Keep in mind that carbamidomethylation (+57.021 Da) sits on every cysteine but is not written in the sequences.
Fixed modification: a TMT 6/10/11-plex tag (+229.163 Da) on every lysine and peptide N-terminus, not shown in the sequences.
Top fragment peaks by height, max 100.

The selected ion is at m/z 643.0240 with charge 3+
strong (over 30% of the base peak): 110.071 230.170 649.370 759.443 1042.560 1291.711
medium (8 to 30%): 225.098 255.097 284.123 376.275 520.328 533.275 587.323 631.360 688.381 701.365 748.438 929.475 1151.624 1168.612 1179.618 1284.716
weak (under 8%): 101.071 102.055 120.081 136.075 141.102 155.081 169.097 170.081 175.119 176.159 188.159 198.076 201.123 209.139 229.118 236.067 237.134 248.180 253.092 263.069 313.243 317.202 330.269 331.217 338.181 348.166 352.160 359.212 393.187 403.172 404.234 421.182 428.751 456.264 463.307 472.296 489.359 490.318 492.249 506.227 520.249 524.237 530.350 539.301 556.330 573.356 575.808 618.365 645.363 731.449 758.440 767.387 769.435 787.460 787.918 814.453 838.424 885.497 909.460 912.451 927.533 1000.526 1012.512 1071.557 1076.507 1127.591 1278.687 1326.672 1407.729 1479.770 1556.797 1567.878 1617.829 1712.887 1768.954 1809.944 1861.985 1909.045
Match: SSELLPADHVEGSK, probability 0.99
Chemical formula: C78[13C]8H141N19[15N]2O28
Precursor mass error: +2.0 ppm
Backbone bonds with an ion: 12 of 13
Protein match: 45 kDa calcium-binding protein (NEMVEDRAFT_v1g102868, A7S361)
Residues: 4-17
Taxon: Nematostella vectensis
Measured neutral mass: 1926.050 Da
Ion assignments: 376.275 is y1; 463.307 is y2; 520.328 is y3; 649.370 is y4; 748.438 is y5; 885.497 is y6; 1000.526 is y7; 1071.557 is y8; 1168.612 is y9; 317.202 is b1; 404.234 is b2; 533.275 is b3; 759.443 is b5; 927.533 is b7; 1042.560 is b8; 1179.618 is b9; 1278.687 is b10; 1407.729 is b11; 631.360 is y4-H2O; 492.249 is y7-NH3^2+; 575.808 is y9-H2O^2+; 767.387 is b13-H2O^2+; 731.449 is a5; 1151.624 is a9; 141.102 is PA-CO internal; 169.097 is PA internal; 201.123 is VE-CO internal; 209.139 is HV-CO internal; 225.098 is DH-CO internal; 229.118 is VE internal; 237.134 is HV internal; 253.092 is DH internal; 284.123 is PAD internal; 352.160 is DHV internal; 421.182 is PADH internal; 520.249 is PADHV internal; 102.055 is imm. E; 110.071 is imm. H; 230.170 is cleaved tag

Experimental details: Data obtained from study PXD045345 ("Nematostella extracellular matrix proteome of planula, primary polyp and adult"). The sample comes from Nematostella vectensis. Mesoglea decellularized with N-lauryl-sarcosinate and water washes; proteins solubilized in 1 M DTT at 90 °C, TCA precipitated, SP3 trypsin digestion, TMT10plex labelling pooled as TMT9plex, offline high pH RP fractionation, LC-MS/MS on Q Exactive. Conditions of this sample: material: decellularized mesoglea (extracellular matrix). Protein digestion was performed with trypsin. The peptides were measured on Q Exactive.